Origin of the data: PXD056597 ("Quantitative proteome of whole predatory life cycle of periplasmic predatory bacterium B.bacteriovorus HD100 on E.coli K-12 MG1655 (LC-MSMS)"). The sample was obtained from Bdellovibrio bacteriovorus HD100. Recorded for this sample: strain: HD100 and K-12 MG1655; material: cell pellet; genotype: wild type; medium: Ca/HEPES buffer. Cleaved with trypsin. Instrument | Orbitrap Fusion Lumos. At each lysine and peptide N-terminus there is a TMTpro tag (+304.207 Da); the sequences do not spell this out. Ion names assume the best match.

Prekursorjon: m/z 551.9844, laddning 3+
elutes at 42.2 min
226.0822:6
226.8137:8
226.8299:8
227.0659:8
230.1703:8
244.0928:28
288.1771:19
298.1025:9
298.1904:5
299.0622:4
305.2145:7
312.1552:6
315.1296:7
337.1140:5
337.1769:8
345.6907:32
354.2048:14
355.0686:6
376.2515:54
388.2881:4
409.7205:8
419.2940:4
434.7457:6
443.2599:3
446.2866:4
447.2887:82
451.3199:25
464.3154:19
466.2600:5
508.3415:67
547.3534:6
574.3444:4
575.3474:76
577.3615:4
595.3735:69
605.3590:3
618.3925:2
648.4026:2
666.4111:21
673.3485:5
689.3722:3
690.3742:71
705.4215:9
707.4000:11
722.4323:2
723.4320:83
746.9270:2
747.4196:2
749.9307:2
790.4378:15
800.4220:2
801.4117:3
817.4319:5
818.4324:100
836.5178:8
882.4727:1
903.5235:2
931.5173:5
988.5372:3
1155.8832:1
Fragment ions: y1 = 451.3199; y2 = 508.3415; y3 = 595.3735; y3++ = 298.1904; y4 = 666.4111; y5 = 723.4320; y6 = 836.5178; b1 = 376.2515; b2 = 447.2887; b3 = 575.3474; b4 = 690.3742; b5 = 818.4324; b6 = 931.5173; b7 = 988.5372; y3-H2O = 577.3615; y4-H2O = 648.4026; y5-H2O = 705.4215; b4-NH3 = 673.3485; b5-H2O = 800.4220; b5-NH3 = 801.4117; a2 = 419.2940; a3 = 547.3534; a5 = 790.4378; a6 = 903.5235; int QD = 244.0928; int AQD = 315.1296; tag ion = 305.2145
Leading candidate: AAQDQIGASGK (firm)
Modified residues: only the fixed ones
Formula: C58[13C]14H122N16[15N]4O23
Share of listed intensity explained: 77%
Bonds covered: 10 of 10
Observed mass: 1652.931 Da
Residues the ladder does not order: none